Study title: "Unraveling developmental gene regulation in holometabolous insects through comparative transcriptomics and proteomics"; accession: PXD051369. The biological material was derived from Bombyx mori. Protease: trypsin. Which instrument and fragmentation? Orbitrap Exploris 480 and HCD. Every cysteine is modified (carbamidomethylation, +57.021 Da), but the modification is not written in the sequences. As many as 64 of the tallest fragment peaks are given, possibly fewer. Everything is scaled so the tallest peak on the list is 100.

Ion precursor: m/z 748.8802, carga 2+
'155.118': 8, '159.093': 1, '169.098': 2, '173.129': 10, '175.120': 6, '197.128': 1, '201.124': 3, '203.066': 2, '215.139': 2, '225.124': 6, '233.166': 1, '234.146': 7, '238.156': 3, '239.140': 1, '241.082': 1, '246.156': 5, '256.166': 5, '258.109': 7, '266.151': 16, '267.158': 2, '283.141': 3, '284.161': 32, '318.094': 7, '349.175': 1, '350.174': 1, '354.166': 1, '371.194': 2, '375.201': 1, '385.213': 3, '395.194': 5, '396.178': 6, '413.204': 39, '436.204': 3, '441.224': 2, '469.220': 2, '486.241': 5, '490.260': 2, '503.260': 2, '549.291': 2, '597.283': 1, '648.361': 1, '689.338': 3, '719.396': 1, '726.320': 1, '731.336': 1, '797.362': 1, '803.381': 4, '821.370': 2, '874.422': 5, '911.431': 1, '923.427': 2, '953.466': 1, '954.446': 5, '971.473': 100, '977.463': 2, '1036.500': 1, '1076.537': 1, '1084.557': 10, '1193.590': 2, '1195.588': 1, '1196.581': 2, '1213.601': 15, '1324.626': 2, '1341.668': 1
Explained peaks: imm(W) (159.093) | internal-PA (169.098) | y1 (175.120) | y2 (246.156) | a2 (256.166) | internal-QE (258.109) | b2-H2O (266.151) | internal-PAN (283.141) | b2 (284.161) | internal-QEI (371.194) | y3 (375.201) | a3 (385.213) | b3-H2O (395.194) | b3-NH3 (396.178) | b3 (413.204) | internal-PANW (469.220) | y8^2 (486.241) | y4 (503.260) | internal-PANWQ (597.283) | y5 (689.338) | internal-PANWQE (726.320) | y6 (803.381) | y7 (874.422) | y8-H2O (953.466) | y8-NH3 (954.446) | y8 (971.473) | y9 (1084.557) | y10-H2O (1195.588) | y10-NH3 (1196.581) | y10 (1213.601) | y11-NH3 (1324.626) | y11 (1341.668)
Ranked matches:
- (ac)-LQEIPANWQEAR: 80%